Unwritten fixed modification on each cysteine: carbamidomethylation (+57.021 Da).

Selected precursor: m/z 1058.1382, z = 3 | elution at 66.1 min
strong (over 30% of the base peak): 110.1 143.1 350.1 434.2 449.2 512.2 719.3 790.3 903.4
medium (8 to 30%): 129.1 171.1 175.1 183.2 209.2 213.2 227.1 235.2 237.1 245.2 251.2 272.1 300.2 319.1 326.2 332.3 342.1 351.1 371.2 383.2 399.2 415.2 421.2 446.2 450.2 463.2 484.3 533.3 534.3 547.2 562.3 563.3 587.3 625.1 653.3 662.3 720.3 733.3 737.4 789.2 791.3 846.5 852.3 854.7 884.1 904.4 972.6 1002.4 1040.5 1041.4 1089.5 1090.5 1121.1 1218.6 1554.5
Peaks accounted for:
m/z 175.1: y1
m/z 446.2: y4
m/z 533.3: y5
m/z 662.3: y6
m/z 719.3: y7
m/z 790.3: y8
m/z 903.4: y9
m/z 1002.4: y10
m/z 1089.5: y11
m/z 1218.6: y12
m/z 625.1: y17+++
m/z 972.6: y18++
m/z 1121.1: y20++
m/z 171.1: b2
m/z 300.2: b3
m/z 415.2: b4
m/z 371.2: y3-H2O
m/z 737.4: y14-H2O++
m/z 512.2: b5-H2O
m/z 143.1: a2
m/z 272.1: a3
m/z 110.1: imm H
m/z 720.3: y7 isotope
m/z 791.3: y8 isotope
m/z 904.4: y9 isotope
m/z 1090.5: y11 isotope
Possible peptides: {"GLEDDEGSECHAFHPLCESVLAGESGTIR": "high"}
Mods: only the fixed ones; Monoisotopic mass: 3171.3873 Da; Error: +1.7 ppm; Share of listed intensity explained: 43%; Backbone bonds with an ion: 16 of 28; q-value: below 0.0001; Protein match: Uncharacterized protein (SPN3US_0032, G5DEC5); Protein's organism: Salmonella phage; Order taken from the database: G1-L2, D5-E9, C10-H11, F13-C17, G26-I28

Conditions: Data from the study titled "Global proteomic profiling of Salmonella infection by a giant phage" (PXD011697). Taxonomy: Salmonella phage SPN3US. Enzyme used for proteolysis: trypsin. Measured on Orbitrap Fusion Lumos. Fragments were measured at unit resolution, so match them within 0.5 m/z.